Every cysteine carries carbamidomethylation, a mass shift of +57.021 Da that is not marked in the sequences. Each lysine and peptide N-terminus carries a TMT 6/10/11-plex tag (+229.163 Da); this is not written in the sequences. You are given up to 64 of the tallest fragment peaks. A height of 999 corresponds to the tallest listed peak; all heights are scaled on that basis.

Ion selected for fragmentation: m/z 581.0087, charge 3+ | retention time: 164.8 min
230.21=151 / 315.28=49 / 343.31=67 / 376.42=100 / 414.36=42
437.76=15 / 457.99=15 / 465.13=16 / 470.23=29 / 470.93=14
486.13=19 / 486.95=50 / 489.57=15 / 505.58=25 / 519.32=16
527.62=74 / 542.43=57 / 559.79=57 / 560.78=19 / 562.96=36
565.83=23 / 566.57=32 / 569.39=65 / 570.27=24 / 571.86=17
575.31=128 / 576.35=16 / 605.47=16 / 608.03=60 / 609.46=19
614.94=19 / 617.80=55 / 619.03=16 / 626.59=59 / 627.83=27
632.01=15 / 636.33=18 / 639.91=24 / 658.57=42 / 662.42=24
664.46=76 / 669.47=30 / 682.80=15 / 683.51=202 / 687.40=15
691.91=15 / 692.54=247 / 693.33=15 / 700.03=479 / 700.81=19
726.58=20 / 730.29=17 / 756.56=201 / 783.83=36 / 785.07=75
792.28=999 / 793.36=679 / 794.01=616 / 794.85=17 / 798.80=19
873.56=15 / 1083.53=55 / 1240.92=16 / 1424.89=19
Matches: unassigned
Measured neutral mass: 1740.004 Da

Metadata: Source organism: Mus musculus. Recorded for this sample: strain: Diversity Outbred; material: heart; mixed in run: 10 mice of ages 6, 12 and 18 months, both sexes. Proteolytic enzyme: trypsin. Instrument: Orbitrap Fusion (fragmentation by CID). Expect fragment mass errors of up to 0.5 m/z.